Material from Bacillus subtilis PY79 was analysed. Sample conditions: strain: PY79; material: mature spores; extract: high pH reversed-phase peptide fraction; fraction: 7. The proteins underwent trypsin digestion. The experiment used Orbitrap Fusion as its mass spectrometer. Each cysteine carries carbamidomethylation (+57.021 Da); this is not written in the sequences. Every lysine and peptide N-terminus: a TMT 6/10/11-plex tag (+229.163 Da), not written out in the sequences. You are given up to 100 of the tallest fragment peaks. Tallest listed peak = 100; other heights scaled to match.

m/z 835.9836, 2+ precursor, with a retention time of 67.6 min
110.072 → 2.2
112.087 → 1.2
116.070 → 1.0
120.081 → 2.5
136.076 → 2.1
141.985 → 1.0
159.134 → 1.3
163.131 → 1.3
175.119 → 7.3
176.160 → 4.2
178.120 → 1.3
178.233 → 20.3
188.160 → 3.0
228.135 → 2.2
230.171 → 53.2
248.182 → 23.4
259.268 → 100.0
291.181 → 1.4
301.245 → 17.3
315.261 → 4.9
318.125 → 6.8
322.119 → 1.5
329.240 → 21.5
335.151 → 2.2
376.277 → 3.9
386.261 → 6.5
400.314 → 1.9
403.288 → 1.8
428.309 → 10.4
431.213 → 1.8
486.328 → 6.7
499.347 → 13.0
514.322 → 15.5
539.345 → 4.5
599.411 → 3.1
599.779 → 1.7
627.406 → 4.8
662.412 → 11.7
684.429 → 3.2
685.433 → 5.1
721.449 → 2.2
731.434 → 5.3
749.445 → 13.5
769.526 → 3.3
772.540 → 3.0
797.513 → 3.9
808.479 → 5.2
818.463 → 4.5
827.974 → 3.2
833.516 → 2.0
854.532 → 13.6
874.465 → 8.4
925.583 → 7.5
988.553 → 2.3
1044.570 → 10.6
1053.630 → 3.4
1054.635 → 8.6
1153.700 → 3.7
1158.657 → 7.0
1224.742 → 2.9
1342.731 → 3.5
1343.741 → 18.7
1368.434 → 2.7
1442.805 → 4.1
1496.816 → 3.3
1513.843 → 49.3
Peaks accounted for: 112.087 = immonium R-NH3 | 175.119 = y1+ | 228.135 = internal GLG | 230.171 = cleaved tag | 301.245 = a1+ | 318.125 = y2-NH3+ | 329.240 = b1+ | 335.151 = y2+ | 386.261 = b2+ | 431.213 = y3-NH3+ | 486.328 = a3+ | 514.322 = b3+ | 599.411 = a4+ | 627.406 = b4+ | 684.429 = b5+ | 797.513 = b6+ | 854.532 = b7+ | 874.465 = y9+ | 1044.570 = y11+ | 1053.630 = b10+ | 1342.731 = y14+
Match: VGQIGLGAAGVAICR
Conf.: 99%
Alternatives: none
PTMs: only the fixed ones | Theoretical neutral mass: 1669.9500 Da | Precursor mass error: +1.6 ppm | Share of listed intensity explained: 34% | Bond coverage: 10 of 14 | Taxon: Bacillus subtilis | Neutral mass: 1669.953 Da | Order taken from the database: A8-G10, V11-I13